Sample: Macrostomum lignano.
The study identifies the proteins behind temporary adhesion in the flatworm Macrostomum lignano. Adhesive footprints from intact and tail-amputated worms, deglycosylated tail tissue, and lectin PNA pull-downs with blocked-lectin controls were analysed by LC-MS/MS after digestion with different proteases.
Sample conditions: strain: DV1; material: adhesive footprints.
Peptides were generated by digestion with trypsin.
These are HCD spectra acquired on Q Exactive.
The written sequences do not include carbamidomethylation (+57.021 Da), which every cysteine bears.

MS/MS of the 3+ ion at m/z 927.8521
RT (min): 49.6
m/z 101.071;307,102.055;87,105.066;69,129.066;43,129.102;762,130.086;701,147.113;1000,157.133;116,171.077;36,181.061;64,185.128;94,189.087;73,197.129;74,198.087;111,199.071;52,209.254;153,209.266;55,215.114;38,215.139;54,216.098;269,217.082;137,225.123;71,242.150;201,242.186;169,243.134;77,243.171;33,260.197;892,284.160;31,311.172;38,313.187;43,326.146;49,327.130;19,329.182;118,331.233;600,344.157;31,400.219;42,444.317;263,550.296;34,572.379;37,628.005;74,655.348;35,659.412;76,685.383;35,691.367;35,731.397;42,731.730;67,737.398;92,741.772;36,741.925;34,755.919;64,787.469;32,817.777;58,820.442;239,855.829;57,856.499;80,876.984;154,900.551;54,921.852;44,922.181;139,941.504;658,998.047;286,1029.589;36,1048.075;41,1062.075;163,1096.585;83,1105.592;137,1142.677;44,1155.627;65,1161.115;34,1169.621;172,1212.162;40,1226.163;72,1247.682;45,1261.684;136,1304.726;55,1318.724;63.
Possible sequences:
1) SEITELRRNVQALEIELQSQLALK: 99%
PTMs: none
Molecular formula: C120H209N35O40
Explained intensity: 87%
Backbone bonds with an ion: 13 of 23
Protein match: Keratin, type I cytoskeletal 10 (KRT10, P13645)
Protein positions: 363-386
Organism: Homo sapiens
Neutral mass: 2780.534 Da
Order not shown by the fragments: S1-E2, I3-N9, V10-L13
Annotated peaks: 147.113 [y1], 260.197 [y2], 331.233 [y3], 444.317 [y4], 572.379 [y5], 659.412 [y6], 787.469 [y7], 900.551 [y8], 1029.589 [y9], 1142.677 [y10], 855.829 [y22³⁺], 217.082 [b2], 550.296 [b9²⁺], 755.919 [b13²⁺], 820.442 [b14²⁺], 876.984 [b15²⁺], 941.504 [b16²⁺], 998.047 [b17²⁺], 1062.075 [b18²⁺], 1105.592 [b19²⁺], 1169.621 [b20²⁺], 1226.163 [b21²⁺], 1261.684 [b22²⁺], 129.102 [y1-H2O], 130.086 [y1-NH3], 242.186 [y2-H2O], 243.171 [y2-NH3], 199.071 [b2-H2O], 655.348 [b11-NH3²⁺], 1096.585 [b19-H2O²⁺], 1161.115 [b20-NH3²⁺], 189.087 [a2], 921.852 [precursor-H2O³⁺], 922.181 [precursor-NH3³⁺], 157.133 [internal AL-CO], 185.128 [internal AL], 197.129 [internal IT-H2O], 198.087 [internal QS-H2O], 215.139 [internal IT], 216.098 [internal QS], 225.123 [internal EI-H2O], 242.150 [internal LQ], 243.134 [internal EI], 311.172 [internal LQS-H2O], 313.187 [internal QAL], 326.146 [internal QSQ-H2O], 329.182 [internal LQS], 344.157 [internal QSQ], 400.219 [internal SQLA], 101.071 [Imm-Q], 102.055 [Imm-E]